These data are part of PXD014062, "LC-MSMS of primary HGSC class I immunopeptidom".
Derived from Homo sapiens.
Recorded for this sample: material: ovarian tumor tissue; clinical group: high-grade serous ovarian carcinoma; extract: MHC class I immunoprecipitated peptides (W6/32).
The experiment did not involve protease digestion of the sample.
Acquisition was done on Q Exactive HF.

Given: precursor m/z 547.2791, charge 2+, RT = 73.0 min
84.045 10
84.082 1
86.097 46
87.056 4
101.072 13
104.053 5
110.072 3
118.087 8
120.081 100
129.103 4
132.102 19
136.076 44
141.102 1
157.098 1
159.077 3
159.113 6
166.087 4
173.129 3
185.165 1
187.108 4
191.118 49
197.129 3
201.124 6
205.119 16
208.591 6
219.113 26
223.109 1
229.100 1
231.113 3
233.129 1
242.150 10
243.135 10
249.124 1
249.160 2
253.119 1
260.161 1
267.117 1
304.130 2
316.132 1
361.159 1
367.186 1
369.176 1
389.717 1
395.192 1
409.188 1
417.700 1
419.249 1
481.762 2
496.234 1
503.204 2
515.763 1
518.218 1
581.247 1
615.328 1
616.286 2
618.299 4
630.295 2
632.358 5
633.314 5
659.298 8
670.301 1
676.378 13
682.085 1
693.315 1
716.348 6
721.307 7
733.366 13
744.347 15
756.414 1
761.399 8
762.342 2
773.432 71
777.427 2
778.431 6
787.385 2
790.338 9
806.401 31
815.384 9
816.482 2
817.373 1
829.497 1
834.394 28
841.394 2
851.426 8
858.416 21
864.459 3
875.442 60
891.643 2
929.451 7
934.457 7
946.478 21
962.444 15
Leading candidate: FANERCLQL
Estimated probability: 99%
Formula: C47H76N14O14S
Precursor error: +4.6 ppm
Explained intensity: 61%
Bond coverage: 8 of 8
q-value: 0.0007
Protein match: Protein Spindly (SPDL1, Q96EA4)
Precursor neutral mass: 1092.544 Da
Order not shown by the fragments: none
Fragment matches: imm E-H2O (84.045); imm L/I (86.097); imm N (87.056); imm Q (101.072); imm F (120.081); y1 (132.102); a2 (191.118); b2 (219.113); y2-H2O (242.150); y2-NH3 (243.135); y2 (260.161); b3-NH3 (316.132); b6++ (361.159); b7-NH3++ (409.188); b7++ (417.700); int(NERC) (503.204); y5-NH3 (615.328); b5 (618.299); y5 (632.358); a6 (693.315); b6 (721.307); y6 (761.399); a7 (806.401); b7-NH3 (817.373); b7 (834.394); y7-NH3 (858.416); y7 (875.442); y8-NH3 (929.451); a8 (934.457); y8 (946.478); b8 (962.444)